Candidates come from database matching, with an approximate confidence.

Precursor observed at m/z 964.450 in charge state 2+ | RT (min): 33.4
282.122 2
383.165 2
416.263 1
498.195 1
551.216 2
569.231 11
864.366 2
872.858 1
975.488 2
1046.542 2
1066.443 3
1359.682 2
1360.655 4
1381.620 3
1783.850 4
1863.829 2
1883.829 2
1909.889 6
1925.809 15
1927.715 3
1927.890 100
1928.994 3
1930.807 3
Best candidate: GSHTDAPDTATGNC[Propionamide]LLQR
Confidence: very likely
Other candidates: none
PTMs: propionamide on C14
Molecular formula: C77H126N26O30S
Intensity explained: 74%
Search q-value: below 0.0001
From protein: Rabankyrin-5 (ANKFY1, Q9P2R3)
Protein positions: 447-464
Protein's organism: Homo sapiens
Observed mass: 1926.885 Da
Marked peaks: 416.26 y3 | 975.49 y8 | 1046.54 y9 | 1359.68 y12 | 1783.85 y16 | 282.12 b3 | 383.17 b4 | 498.20 b5 | 569.23 b6 | 551.22 b6-18 | 1927.89 prec

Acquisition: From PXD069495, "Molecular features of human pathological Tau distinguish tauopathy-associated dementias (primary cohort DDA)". The sample was sourced from Homo sapiens. Recorded for this sample: material: cerebral cortex; clinical group: chronic traumatic encephalopathy; extract: sarkosyl-insoluble fraction. Proteolytic enzyme: trypsin. These spectra were measured on timsTOF Pro.